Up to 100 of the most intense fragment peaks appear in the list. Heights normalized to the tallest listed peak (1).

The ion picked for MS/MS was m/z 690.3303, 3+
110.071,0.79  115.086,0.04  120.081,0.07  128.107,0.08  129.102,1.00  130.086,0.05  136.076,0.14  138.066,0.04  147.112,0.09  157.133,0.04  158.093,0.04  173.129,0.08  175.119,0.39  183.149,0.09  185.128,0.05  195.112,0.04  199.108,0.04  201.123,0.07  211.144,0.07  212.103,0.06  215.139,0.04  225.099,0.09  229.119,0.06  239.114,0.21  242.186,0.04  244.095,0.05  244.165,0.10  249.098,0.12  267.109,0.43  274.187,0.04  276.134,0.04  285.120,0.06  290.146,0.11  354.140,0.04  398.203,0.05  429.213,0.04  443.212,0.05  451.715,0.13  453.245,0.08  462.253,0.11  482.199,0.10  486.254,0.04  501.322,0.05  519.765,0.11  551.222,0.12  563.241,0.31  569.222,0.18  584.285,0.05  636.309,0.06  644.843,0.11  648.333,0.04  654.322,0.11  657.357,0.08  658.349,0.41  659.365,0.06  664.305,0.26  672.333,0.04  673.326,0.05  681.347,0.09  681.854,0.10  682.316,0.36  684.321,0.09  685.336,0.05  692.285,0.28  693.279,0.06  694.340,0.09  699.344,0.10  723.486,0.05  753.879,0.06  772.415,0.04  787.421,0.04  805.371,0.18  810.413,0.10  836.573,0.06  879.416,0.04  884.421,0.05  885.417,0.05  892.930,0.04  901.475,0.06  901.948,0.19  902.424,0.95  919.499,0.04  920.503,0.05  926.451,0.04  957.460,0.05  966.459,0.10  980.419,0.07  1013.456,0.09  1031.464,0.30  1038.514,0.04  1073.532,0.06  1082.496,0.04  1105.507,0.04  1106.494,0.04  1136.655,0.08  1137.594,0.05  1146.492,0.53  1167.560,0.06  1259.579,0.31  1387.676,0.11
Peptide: HESGASIKIDEPLEGSEDR (99%)
Modifications: none; Calculated monoisotopic mass: 2067.9709 Da; Bond coverage: 15 of 18; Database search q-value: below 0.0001; Species: Homo sapiens; Neutral mass: 2067.969 Da; Stretches of unproven order: G4-A5, G15-E17
Explained peaks: 902.424: y8, 110.071: H immonium, 1146.492: y10, 267.109: b2, 175.119: y1, 682.316: b7, 563.241: y5, 1259.579: y11, 1031.464: y9, 692.285: y6, 664.305: b7-H2O, 239.114: a2, 901.948: y17^2, 805.371: y7, 451.715: y8^2, 249.098: b2-H2O, 551.222: b6-H2O, 290.146: y2, 462.253: b9^2, 519.765: b10^2, 1387.676: y12, 654.322: a7, 810.413: b8, 482.199: b5, 966.459: y18^2, 684.321: p-H2O^3, 1013.456: y9-H2O, 183.149: int. PL-CO, 694.340: y12^2, 453.245: b9-H2O^2, 173.129: int. SI-CO, 201.123: int. SI, 211.144: int. PL, 753.879: b14^2, 1167.560: b11, 285.120: b6^2, 229.119: int. ID, 885.417: y8-H2O M+1, 584.285: b11^2, 685.336: y12-H2O^2, 884.421: y8-H2O, 957.460: y18-H2O^2, 1038.514: b10, 354.140: b3, 486.254: int. KIDE, 242.186: int. IK, 158.093: y1-NH3, 892.930: y17-H2O^2

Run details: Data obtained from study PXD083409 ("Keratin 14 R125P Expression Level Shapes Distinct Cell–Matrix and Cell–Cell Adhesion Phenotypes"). The sample originates from Homo sapiens. The sample: material: integrin adhesion complexes from keratinocytes; time: 72 h culture; extract: DTBP-crosslinked integrin adhesion complex isolation, in-gel trypsin digestion. Proteolysis: trypsin. For these measurements the instrument was Q Exactive HF.